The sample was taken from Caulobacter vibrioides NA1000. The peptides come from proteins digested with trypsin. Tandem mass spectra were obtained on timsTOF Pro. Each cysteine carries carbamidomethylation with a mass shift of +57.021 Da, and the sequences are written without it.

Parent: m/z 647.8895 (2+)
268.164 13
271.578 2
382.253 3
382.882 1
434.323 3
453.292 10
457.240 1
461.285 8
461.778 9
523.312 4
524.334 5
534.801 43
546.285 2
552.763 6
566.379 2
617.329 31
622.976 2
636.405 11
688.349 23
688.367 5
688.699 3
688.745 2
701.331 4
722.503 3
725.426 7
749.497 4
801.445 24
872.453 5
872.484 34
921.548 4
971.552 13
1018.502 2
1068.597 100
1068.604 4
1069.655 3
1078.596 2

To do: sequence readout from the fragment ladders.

Precursor m/z 647.8895 at 2+ works out to 1293.764 Da neutral mass.

The y series is read from the C-terminus and starts from water plus a proton (19.018):
y 546.285: +527.267 = residues not identified by this step
y 617.329: +71.044 = A
y 688.367: +71.038 = A
y 801.445: +113.078 = L/I
y 872.484: +71.039 = A
y 971.552: +99.068 = V
y 1068.604: +97.052 = P
Delta (MH+ - last y): 226.17 = possibly L/I + L/I

Combined: [226.17 Da]PVALAA[527.267 Da]. These steps give only the mass of each gap. Leu and Ile weigh the same, so both are written L.

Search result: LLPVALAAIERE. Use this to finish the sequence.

The gap of 226.17 is LL, calculated 226.168.
The gap of 527.267 is IERE, calculated 527.270.
Total: 1293.766 Da calculated, 1293.764 Da from the precursor.

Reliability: high, 99%
Interpreted peaks:
| m/z | ion |
|---|---|
| 546.285 | y(4) |
| 617.329 | y(5) |
| 688.367 | y(6) |
| 801.445 | y(7) |
| 872.484 | y(8) |
| 971.552 | y(9) |
| 1068.604 | y(10) |
| 534.801 | y(10)(2+) |
| 749.497 | b(8) |
| 268.164 | int. PVA |